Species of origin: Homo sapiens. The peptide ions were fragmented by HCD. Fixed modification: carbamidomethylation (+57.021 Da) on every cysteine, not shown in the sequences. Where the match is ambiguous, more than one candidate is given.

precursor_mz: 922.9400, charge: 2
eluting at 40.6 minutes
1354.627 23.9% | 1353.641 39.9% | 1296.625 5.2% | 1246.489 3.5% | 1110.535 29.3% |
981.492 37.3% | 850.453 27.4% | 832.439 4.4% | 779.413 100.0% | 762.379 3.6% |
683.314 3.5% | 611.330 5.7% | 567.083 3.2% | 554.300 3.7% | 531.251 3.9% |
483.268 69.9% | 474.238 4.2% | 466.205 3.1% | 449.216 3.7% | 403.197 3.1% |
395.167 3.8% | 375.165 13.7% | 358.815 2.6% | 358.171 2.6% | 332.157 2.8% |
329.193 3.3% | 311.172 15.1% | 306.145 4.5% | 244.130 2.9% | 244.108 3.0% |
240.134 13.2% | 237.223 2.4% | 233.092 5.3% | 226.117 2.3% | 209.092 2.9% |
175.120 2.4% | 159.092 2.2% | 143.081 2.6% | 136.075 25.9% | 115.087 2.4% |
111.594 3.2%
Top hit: AAYSVGWEMAPAGAPGPGR [very strong, 99%]
Calculated monoisotopic mass: 1843.8676 Da
Precursor mass error: -1.1 ppm
Matched intensity: 82%
Source protein: Immunoglobulin superfamily member 8 (IGSF8, Q969P0)
Residues: 339-357
Taxon: Homo sapiens
Ions assigned: 115.087: a2; 136.075: imm(Y); 143.081: b2; 159.092: imm(W); 175.120: y1; 226.117: int PAG; 240.134: int APA; 244.108: int GW; 244.130: int SVG; 306.145: b3; 329.193: y3; 375.165: b4-H2O; 474.238: b5-H2O; 483.268: y5; 531.251: b6-H2O; 554.300: y6; 611.330: y7; 762.379: y9-NH3; 779.413: y9; 850.453: y10; 981.492: y11; 1110.535: y12; 1296.625: y13; 1353.641: y14